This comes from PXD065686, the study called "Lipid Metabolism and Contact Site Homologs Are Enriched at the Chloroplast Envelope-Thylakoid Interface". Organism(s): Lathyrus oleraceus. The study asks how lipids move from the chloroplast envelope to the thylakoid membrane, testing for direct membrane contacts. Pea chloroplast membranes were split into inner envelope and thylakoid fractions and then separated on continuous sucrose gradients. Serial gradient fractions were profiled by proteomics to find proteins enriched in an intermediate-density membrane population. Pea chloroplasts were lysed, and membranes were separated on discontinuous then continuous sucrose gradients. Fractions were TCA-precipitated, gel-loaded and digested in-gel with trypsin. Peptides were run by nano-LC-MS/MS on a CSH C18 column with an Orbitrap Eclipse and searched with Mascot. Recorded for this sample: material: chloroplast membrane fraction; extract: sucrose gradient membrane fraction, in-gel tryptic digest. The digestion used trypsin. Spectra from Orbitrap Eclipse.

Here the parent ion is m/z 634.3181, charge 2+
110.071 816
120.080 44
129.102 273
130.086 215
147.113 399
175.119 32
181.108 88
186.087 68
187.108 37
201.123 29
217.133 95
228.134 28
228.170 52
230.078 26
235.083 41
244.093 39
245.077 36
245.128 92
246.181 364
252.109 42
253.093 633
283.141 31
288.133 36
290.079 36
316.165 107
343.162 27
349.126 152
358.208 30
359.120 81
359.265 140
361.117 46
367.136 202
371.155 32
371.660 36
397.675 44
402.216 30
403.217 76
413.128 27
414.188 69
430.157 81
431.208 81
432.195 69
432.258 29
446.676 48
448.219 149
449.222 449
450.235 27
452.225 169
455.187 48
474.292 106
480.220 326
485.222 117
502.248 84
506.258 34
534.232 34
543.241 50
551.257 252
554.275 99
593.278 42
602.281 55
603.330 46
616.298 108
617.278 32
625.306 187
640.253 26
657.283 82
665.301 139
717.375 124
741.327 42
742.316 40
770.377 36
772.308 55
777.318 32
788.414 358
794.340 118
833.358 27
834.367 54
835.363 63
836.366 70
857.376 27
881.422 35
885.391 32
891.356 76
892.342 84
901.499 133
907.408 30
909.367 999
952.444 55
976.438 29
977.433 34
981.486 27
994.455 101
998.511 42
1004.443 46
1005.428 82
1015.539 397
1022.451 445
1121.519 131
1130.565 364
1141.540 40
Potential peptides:
  HDNIANEDIVK	0.99
Modifications: none
Theoretical neutral mass: 1266.6204 Da
Precursor mass error: +1.0 ppm
Share of listed intensity explained: 73%
Backbone bonds with an ion: 10 of 10
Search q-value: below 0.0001
Observed mass: 1266.622 Da
Order taken from the database: none
Ion assignments: immonium H at 110.071, y1-H2O at 129.102, y1-NH3 at 130.086, y1 at 147.113, AN internal at 186.087, NI internal at 228.134, y2-H2O at 228.170, DN internal at 230.078, b2-H2O at 235.083, NE internal at 244.093, ED internal at 245.077, y2 at 246.181, b2 at 253.093, DNI internal at 343.162, b3-H2O at 349.126, NED internal at 359.120, y3 at 359.265, b3 at 367.136, b7++ at 397.675, ANED internal at 430.157, b8-NH3++ at 446.676, a4 at 452.225, b8++ at 455.187, y4 at 474.292, b4 at 480.220, b5-NH3 at 534.232, b5 at 551.257, y5 at 603.330, precursor-H2O++ at 625.306, b6 at 665.301, y6 at 717.375, b7-NH3 at 777.318, y7 at 788.414, b7 at 794.340, b8-H2O at 891.356, b8-NH3 at 892.342, y8 at 901.499, b8 at 909.367, a9 at 994.455, y9-NH3 at 998.511, b9-H2O at 1004.443, b9-NH3 at 1005.428, y9 at 1015.539, b9 at 1022.451, b10 at 1121.519, y10 at 1130.565